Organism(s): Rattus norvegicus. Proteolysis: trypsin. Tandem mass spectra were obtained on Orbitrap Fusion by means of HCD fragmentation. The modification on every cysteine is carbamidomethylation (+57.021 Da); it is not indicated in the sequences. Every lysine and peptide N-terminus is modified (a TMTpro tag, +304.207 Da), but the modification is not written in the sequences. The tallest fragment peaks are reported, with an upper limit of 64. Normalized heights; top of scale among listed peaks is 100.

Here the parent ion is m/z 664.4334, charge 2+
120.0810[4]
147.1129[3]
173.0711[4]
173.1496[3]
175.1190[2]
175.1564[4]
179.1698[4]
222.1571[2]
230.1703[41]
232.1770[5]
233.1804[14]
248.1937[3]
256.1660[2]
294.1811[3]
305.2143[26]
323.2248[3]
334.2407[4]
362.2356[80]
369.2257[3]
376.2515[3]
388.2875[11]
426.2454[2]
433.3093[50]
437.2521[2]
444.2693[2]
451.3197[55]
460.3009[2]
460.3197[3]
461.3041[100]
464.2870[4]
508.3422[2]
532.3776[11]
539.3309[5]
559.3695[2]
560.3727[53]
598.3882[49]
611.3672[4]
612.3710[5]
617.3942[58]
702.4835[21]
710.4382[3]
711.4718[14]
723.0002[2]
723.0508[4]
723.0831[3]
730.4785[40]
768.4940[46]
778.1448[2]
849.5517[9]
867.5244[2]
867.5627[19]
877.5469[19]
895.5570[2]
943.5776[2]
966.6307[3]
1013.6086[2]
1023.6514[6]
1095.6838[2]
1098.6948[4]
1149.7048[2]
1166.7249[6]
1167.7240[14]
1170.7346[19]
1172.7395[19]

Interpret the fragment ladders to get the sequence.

The precursor sits at m/z 664.4334 with charge 2+, so the neutral mass is 1326.852 Da.

y series (read from the C-terminus; start 19.018, water plus a proton):
y1 451.3197: +432.3019 = K(+304.21)
y2 598.3882: +147.0685 = F
y3 711.4718: +113.0836 = L/I
y4 768.4940: +57.0222 = G
y5 867.5627: +99.0687 = V
y6 966.6307: +99.0680 = V
Delta (MH+ - last y): 361.23 = G with the terminal +304.21

The b ladder begins at 1.007 (a proton) and is read from the N-terminus:
b1 362.2356: +361.2283 = G with the terminal +304.21
b2 461.3041: +99.0685 = V
b3 560.3727: +99.0686 = V
b4 617.3942: +57.0215 = G
b5 730.4785: +113.0843 = L/I
b6 877.5469: +147.0684 = F
Step from the final b ion to the whole peptide (MH+ - H2O): 432.30 = K(+304.21)

Peptide: GVVGLFK | calculated mass: 1326.852 Da. Note that the steps do not separate L from I.

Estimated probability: 0.98
Peak identities:
461.3041,b2
362.2356,b1
617.3942,b4
451.3197,y1
560.3727,b3
433.3093,a2
598.3882,y2
768.4940,y4
730.4785,b5
305.2143,whole tag
702.4835,a5
877.5469,b6
867.5627,y5
711.4718,y3
532.3776,a3
849.5517,a6
334.2407,a1
120.0810,immonium F
966.6307,y6
256.1660,internal VVG